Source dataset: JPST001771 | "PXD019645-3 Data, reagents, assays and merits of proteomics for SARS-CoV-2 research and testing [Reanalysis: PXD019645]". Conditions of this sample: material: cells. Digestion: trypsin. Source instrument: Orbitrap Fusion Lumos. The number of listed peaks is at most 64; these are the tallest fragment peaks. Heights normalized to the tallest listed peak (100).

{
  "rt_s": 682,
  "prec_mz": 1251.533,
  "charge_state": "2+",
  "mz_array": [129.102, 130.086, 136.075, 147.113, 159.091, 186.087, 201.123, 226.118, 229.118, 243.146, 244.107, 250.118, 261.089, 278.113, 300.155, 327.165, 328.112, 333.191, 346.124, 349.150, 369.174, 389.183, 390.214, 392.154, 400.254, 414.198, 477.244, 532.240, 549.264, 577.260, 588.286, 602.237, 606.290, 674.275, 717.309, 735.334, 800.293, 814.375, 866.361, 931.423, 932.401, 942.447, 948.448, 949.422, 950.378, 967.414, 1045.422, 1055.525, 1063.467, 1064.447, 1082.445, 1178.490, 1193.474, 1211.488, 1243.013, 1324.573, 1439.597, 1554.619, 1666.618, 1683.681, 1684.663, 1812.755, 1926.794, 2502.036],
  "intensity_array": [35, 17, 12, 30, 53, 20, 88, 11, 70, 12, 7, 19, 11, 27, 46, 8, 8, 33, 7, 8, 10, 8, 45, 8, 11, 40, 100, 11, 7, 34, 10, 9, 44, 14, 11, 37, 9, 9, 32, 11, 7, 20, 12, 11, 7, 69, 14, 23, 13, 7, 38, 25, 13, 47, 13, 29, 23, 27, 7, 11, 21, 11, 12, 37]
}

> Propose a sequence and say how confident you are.
DIANYNKEDDIEDTMEESGWK
Confidence in the match: very strong

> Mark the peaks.
y4	477.244
a2	201.123
b2	229.118
y8	967.414
imm W	159.091
y10	1211.488
b3	300.155
y3	390.214
y5	606.290
b4	414.198
y9	1082.445
y6	735.334
y1-H2O	129.102
b5	577.260
y2	333.191
y7	866.361
y1	147.113
y11	1324.573
y13	1554.619
internal NY	278.113
b10	1178.490
y12	1439.597
internal AN	186.087
internal NY-CO	250.118
y1-NH3	130.086
b6-NH3	674.275
y10-H2O	1193.474
precursor-NH3 2+	1243.013
b9	1063.467
internal NK	243.146
imm Y	136.075
b8	948.448
y6-H2O	717.309
y14	1683.681
internal ME	261.089
b8-NH3	931.423
y5-H2O	588.286
internal EDT-H2O	328.112
internal ANY	349.150
internal NYN	392.154
a5	549.264
y8-NH3	950.378
internal EDT	346.124
internal GW	244.107
y9-H2O	1064.447
y14-NH3	1666.618

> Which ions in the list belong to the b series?
b2, b3, b4, b5, b8, b9 and b10.

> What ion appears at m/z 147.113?
m/z 147.113 is labelled y1, which refers to the last residue (K), charge 1+.